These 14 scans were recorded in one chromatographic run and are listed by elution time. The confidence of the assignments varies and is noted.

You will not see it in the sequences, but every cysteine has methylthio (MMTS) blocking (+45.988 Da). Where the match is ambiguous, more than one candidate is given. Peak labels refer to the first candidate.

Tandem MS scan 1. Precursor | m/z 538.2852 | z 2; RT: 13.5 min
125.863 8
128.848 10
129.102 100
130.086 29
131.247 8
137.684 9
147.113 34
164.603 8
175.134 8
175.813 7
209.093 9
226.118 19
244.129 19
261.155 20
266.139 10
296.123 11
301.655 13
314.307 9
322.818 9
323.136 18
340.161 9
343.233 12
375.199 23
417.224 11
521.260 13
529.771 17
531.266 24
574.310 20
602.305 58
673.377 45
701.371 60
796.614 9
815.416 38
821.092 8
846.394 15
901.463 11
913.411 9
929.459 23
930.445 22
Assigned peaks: {"y1-H2O": 129.102, "y1-NH3": 130.086, "y1": 147.113, "y2-NH3": 244.129, "y2": 261.155, "b4++": 266.139, "b5++": 301.655, "y3": 375.199, "b3": 417.224, "prec-NH3++": 529.771, "b4": 531.266, "a5": 574.310, "b5": 602.305, "a6": 673.377, "b6": 701.371, "b7": 815.416, "a8": 901.463, "b8": 929.459}
Hits: {"RPYNAVNNK": "95%"}
Modified residues: none
Matched intensity: 70%
Precursor neutral mass: 1074.556 Da

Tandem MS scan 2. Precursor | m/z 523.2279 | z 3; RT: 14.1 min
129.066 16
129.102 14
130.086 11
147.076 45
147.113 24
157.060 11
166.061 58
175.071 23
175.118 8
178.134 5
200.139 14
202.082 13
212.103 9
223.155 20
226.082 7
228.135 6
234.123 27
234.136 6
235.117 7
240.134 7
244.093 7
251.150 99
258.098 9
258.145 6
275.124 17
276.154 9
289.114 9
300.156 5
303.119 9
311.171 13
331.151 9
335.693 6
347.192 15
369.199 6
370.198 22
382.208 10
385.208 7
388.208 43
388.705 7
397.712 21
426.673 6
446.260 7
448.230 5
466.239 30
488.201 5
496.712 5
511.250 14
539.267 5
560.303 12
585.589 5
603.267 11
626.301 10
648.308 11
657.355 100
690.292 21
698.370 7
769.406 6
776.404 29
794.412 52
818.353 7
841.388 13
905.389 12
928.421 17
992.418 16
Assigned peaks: {"a2": 147.076, "b2-H2O": 157.060, "b2": 175.071, "y1": 175.118, "b3-H2O": 244.093, "y3": 369.199, "y9-NH3++": 488.201, "y9++": 496.712, "y5-CH4SO": 539.267, "y5": 603.267, "y6-CH4SO": 626.301, "y6": 690.292, "y7": 818.353, "y8-CH4SO": 841.388, "y8": 905.389, "y9-CH4SO": 928.421, "y9": 992.418}
Hits: {"SSSSNLSSQSSM(+15.99)GHR": "95%"}
Modified residues: oxidation on M12
Matched intensity: 21%
Precursor neutral mass: 1566.662 Da

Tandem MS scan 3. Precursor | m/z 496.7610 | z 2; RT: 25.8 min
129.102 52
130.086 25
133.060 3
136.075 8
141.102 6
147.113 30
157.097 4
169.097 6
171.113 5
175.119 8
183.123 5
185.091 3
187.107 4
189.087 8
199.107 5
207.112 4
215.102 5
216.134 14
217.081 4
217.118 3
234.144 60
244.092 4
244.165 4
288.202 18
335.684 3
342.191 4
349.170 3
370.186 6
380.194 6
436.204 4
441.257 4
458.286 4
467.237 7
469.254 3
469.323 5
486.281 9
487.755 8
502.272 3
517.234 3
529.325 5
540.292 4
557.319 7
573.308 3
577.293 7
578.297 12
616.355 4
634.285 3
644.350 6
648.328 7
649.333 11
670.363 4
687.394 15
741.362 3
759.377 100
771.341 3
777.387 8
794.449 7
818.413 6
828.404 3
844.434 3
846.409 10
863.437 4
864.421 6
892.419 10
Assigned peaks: nothing assigned
Hits: no peptide assigned
Precursor neutral mass: 991.507 Da

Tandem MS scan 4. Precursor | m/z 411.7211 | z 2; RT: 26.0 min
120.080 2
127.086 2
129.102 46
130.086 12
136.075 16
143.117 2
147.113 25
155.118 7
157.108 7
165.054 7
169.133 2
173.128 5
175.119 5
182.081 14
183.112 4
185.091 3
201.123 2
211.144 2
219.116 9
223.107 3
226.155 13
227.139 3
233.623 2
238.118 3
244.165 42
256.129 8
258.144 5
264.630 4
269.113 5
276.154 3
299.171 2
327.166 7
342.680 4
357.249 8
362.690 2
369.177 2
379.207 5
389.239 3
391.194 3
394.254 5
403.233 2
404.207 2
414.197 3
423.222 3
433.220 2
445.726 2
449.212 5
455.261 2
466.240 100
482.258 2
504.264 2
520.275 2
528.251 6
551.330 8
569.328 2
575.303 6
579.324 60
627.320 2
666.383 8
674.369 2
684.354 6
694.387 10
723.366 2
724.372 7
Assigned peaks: {"imm(F)": 120.080, "y1-H2O": 129.102, "y1-NH3": 130.086, "y1": 147.113, "b2-NH3": 211.144, "y2-H2O": 258.144, "y2": 276.154, "y3": 423.222}
Hits: {"KVGDFEK": "30%"}
Precursor neutral mass: 821.428 Da
Apparently also in the isolation window: RPPDLPK/2 at m/z 411.74, with y2 244.165, y3 357.249, b4 466.240, y5 569.328, b5 579.324, y6 666.383

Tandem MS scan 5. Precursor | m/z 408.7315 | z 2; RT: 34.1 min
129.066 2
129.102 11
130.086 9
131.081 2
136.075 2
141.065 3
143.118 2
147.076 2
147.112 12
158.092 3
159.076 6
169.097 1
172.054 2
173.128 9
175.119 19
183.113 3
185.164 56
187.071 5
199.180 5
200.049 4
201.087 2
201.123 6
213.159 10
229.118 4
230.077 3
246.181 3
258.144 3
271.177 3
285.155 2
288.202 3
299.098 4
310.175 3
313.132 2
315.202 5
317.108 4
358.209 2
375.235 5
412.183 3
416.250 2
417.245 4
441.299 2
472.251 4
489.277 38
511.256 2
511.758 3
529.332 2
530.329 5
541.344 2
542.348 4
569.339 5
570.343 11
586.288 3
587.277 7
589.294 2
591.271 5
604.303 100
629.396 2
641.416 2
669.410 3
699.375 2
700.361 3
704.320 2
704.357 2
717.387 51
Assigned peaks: {"y1-NH3": 158.092, "internal SI-CO": 173.128, "y1": 175.119, "internal SI-H2O": 183.113, "a2": 185.164, "internal SI": 201.123, "b2": 213.159, "internal LD": 229.118, "internal DN": 230.077, "y2-NH3": 271.177, "y2": 288.202, "internal DNS-H2O": 299.098, "b3-H2O": 310.175, "internal DNS": 317.108, "y3-NH3": 358.209, "y3": 375.235, "y4-NH3": 472.251, "y4": 489.277, "y5-H2O": 586.288, "y5-NH3": 587.277, "y5": 604.303, "y6-H2O": 699.375, "y6-NH3": 700.361, "y6": 717.387}
Hits: {"VLDNSIR": "98%"}
Modified residues: none
Matched intensity: 70%
Precursor neutral mass: 815.448 Da

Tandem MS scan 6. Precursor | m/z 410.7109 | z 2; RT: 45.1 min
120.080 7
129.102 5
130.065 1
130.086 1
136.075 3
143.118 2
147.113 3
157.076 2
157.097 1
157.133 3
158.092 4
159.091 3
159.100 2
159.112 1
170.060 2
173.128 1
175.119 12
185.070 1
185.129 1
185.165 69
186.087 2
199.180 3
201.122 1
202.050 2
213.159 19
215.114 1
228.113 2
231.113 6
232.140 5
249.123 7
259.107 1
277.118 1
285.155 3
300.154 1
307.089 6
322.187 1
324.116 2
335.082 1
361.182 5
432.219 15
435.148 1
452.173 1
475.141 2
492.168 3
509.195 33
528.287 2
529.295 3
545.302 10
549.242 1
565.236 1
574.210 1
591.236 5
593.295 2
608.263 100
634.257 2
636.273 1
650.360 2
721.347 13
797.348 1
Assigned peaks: {"internal VG-CO": 129.102, "internal VG": 157.097, "y1-NH3": 158.092, "y1": 175.119, "a2": 185.165, "internal GQ": 186.087, "b2": 213.159, "internal VGQ": 285.155, "y2-NH3": 307.089, "y2": 324.116, "internal GQC": 335.082, "y3-NH3": 435.148, "y3": 452.173, "y4-NH3": 492.168, "y4": 509.195, "y5-NH3": 591.236, "y5": 608.263, "y6": 721.347}
Hits: {"VIVGQCR": "90%"}
Modified residues: only the fixed ones
Matched intensity: 71%
Precursor neutral mass: 819.407 Da

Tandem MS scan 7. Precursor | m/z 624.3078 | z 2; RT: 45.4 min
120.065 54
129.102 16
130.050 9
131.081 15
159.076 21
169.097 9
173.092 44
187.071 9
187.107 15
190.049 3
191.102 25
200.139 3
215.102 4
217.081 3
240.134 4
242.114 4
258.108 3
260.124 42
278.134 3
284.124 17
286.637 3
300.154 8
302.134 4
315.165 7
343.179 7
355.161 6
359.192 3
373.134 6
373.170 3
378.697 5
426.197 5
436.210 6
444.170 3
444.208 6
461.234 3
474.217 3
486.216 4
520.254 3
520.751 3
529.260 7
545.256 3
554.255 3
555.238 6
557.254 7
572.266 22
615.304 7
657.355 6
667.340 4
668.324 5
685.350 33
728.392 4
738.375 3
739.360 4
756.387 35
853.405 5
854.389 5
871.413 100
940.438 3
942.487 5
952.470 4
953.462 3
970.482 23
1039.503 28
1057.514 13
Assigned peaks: nothing assigned
Hits: unidentified
Precursor neutral mass: 1246.601 Da

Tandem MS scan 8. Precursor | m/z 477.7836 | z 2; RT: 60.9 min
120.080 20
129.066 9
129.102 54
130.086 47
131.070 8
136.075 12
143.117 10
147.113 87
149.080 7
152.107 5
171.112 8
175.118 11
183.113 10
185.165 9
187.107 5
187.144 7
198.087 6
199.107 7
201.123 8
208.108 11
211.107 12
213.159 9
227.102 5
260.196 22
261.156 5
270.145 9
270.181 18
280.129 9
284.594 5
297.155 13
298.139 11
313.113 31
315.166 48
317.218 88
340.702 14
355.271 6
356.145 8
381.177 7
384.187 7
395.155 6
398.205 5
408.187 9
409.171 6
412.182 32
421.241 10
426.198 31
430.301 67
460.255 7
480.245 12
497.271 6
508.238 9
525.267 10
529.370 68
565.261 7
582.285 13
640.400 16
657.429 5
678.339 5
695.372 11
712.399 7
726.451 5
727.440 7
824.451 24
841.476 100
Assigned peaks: {"y1-H2O": 129.102, "y1-NH3": 130.086, "internal LG-CO": 143.117, "y1": 147.113, "internal LG": 171.112, "internal VL-CO": 185.165, "internal VL": 213.159, "y2": 260.196, "internal GVL": 270.181, "internal LGSG": 315.166, "y3": 317.218, "a5": 398.205, "b5-H2O": 408.187, "b5-NH3": 409.171, "b5": 426.198, "y4": 430.301, "a6": 497.271, "b6-NH3": 508.238, "b6": 525.267, "y5": 529.370, "b8-NH3": 678.339, "b8": 695.372}
Hits: {"(-17.03)-QLGSGVLGIK": "80%"}
Precursor neutral mass: 953.553 Da

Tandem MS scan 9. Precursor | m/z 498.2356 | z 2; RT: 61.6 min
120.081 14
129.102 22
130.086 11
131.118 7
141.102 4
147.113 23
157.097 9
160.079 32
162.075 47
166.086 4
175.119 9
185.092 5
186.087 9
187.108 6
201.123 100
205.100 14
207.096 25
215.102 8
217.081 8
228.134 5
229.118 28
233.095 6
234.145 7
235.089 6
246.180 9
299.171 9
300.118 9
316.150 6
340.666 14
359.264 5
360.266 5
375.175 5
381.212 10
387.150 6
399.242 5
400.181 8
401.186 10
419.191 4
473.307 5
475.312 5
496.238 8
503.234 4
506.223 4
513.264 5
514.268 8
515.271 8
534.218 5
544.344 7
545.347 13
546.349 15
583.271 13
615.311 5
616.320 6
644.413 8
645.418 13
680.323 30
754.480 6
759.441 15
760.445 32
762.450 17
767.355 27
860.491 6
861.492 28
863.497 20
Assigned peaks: {"imm(F)": 120.081, "y1-H2O": 129.102, "y1-NH3": 130.086, "y1": 147.113, "a2": 201.123, "b2": 229.118, "y2": 234.145, "internal PSD": 300.118, "b3": 316.150, "y6++": 340.666, "y7-H2O++": 375.175, "y3": 381.212, "internal SPSD": 387.150, "y4": 496.238, "internal PSDFS": 534.218, "y5": 583.271, "y6": 680.323, "y7": 767.355}
Hits: {"DLSPSDFSK": "98%"}
Modified residues: none
Matched intensity: 41%
Precursor neutral mass: 994.457 Da

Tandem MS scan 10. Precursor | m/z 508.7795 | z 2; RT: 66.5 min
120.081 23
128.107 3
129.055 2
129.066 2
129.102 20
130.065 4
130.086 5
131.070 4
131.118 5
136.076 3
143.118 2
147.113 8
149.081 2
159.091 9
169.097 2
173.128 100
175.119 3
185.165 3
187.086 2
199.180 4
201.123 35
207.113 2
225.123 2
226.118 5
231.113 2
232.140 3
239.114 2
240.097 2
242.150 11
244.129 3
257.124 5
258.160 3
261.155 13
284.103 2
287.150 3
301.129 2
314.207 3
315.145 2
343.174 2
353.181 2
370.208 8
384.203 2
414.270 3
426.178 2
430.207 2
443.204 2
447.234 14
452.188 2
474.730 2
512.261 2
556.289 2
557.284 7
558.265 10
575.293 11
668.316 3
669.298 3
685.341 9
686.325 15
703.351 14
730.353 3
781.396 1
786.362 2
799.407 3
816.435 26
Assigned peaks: {"y1-H2O": 129.102, "y1-NH3": 130.086, "y1": 147.113, "imm(W)": 159.091, "a2": 173.128, "b2": 201.123, "internal LQ": 242.150, "y2-NH3": 244.129, "internal QQ": 257.124, "y2": 261.155, "internal QW-CO": 287.150, "internal WN": 301.129, "b3": 314.207, "internal QW": 315.145, "internal LQQ": 370.208, "y3-NH3": 430.207, "internal QQW": 443.204, "y3": 447.234, "internal LQQW": 556.289, "y4-H2O": 557.284, "y4-NH3": 558.265, "y4": 575.293, "y5-NH3": 686.325, "y5": 703.351, "y6-NH3": 799.407, "y6": 816.435}
Hits: {"SLLQQWNK": "99%"}
Modified residues: none
Matched intensity: 73%
Precursor neutral mass: 1015.544 Da

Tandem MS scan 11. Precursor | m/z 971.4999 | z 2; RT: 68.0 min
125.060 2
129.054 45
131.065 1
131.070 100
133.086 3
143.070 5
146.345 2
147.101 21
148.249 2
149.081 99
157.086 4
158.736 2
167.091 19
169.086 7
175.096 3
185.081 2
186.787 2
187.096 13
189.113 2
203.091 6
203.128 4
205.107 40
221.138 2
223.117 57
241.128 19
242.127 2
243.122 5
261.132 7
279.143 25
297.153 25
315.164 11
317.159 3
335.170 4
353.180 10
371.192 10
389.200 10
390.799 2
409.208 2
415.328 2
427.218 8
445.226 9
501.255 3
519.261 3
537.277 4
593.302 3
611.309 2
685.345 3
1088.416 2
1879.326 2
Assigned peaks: nothing assigned
Hits: not identified
Precursor neutral mass: 1940.985 Da

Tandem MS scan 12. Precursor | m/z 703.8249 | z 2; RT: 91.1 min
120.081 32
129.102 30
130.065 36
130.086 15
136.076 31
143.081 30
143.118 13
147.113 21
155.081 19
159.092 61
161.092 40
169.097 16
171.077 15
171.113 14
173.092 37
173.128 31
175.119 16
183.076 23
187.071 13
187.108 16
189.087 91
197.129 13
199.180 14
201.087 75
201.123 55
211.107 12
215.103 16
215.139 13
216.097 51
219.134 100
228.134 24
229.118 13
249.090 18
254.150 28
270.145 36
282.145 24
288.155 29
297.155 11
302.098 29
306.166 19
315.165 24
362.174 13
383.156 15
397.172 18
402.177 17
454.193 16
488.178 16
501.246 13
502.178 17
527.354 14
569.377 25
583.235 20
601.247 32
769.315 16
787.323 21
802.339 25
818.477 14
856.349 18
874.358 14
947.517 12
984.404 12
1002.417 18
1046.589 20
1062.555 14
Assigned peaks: {"imm(W)": 159.092, "a2": 173.092, "b2-H2O": 183.076, "b2": 201.087, "y2-H2O": 201.123, "y2": 219.134, "b3-H2O": 282.145, "y3-H2O": 288.155, "internal SQV-H2O": 297.155, "internal DGE": 302.098, "y3": 306.166, "internal SQV": 315.165, "b4-H2O": 397.172, "internal WSQ": 402.177, "b5-H2O": 454.193, "internal DGEW": 488.178, "internal WSQV": 501.246, "b6-H2O": 583.235, "b6": 601.247, "b7-H2O": 769.315, "b7": 787.323, "b8-H2O": 856.349, "b8": 874.358, "b9-H2O": 984.404, "b9": 1002.417}
Hits: {"EAVDGEWSQVSTV": "98%"}
Modified residues: none
Matched intensity: 45%
Precursor neutral mass: 1405.635 Da

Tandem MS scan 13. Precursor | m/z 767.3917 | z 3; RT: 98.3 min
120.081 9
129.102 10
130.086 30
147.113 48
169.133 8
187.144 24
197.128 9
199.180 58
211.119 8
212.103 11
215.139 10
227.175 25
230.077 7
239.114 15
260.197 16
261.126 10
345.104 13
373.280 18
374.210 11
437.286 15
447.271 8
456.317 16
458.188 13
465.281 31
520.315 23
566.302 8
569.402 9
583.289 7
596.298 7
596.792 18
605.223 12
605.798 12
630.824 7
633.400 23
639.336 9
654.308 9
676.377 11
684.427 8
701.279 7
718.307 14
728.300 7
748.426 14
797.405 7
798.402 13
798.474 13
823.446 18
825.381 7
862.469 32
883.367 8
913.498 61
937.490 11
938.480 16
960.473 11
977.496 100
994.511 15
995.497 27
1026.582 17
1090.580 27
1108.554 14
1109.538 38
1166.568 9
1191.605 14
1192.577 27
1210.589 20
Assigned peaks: nothing assigned
Hits: none found
Precursor neutral mass: 2299.153 Da

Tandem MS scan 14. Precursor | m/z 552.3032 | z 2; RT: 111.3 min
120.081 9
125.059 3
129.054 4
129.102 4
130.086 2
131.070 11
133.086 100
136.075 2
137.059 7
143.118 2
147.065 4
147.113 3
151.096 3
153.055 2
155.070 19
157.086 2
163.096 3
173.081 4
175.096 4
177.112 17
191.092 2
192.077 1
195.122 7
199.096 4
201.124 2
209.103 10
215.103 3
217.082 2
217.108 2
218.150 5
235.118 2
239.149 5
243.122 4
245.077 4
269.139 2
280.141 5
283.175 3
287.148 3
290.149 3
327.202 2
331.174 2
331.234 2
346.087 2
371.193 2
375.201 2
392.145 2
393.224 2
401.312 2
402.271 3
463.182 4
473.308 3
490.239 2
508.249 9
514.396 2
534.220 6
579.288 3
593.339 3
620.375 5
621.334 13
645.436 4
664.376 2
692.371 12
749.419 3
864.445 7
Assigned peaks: nothing assigned
Hits: no reliable match
Precursor neutral mass: 1102.592 Da

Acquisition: The sample was sourced from Marchantia polymorpha. Protein digestion was performed with trypsin. The spectra come from Orbitrap Exploris 480, and fragmentation was by HCD.